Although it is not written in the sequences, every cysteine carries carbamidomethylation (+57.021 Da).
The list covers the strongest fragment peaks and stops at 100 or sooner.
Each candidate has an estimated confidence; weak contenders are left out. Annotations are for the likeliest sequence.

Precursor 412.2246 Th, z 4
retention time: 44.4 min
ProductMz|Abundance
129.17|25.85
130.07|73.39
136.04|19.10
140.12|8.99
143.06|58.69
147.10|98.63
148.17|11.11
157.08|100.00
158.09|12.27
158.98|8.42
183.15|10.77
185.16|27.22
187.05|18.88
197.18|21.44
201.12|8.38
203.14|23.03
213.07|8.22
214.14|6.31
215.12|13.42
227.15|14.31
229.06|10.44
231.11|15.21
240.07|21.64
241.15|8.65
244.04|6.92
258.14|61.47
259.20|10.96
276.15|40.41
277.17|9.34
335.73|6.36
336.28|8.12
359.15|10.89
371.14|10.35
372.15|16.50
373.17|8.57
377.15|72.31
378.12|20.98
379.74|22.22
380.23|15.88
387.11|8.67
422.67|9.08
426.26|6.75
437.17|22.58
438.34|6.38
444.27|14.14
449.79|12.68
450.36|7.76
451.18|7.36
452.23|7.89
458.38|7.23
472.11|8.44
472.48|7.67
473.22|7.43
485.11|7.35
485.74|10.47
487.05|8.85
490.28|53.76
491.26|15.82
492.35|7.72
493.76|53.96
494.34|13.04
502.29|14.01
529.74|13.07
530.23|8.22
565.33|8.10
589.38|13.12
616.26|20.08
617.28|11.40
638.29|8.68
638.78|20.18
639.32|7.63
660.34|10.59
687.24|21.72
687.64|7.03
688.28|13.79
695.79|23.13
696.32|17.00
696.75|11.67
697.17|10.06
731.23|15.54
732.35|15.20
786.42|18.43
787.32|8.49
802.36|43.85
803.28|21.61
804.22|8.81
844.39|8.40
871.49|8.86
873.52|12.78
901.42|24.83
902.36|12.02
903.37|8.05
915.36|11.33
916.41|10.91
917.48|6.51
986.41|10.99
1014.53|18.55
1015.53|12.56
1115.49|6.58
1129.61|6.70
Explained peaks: 147.10 [y1 +K] | 276.15 [y2 +E] | 377.15 [y3 +T] | 490.28 [y4 +L] | 589.38 [y5 +V] | 660.34 [y6 +A] | 638.29 [y11(2+)] | 695.79 [y12(2+) +D] | 143.06 [b2 +AA] | 371.14 [b4 +LD] | 372.15 [b7(2+) +SRK] | 871.49 [b8 +E] | 986.41 [b9 +D] | 493.76 [b9(2+)] | 529.74 [b10(2+) +A] | 130.07 [y1-NH3] | 258.14 [y2-H2O] | 359.15 [y3-H2O] | 378.12 [y3 M+1] | 491.26 [y4 M+1]
First choice: AALDSRKEDAVLTEK 0.99
Elemental formula: C69H120N20O26; Explained intensity: 38%; Species: Mus musculus; Measured neutral mass: 1644.869 Da

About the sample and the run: The sample material stems from Mus musculus. Protease for the digest: trypsin. Fragment masses are of low resolution, good to about 0.5 m/z.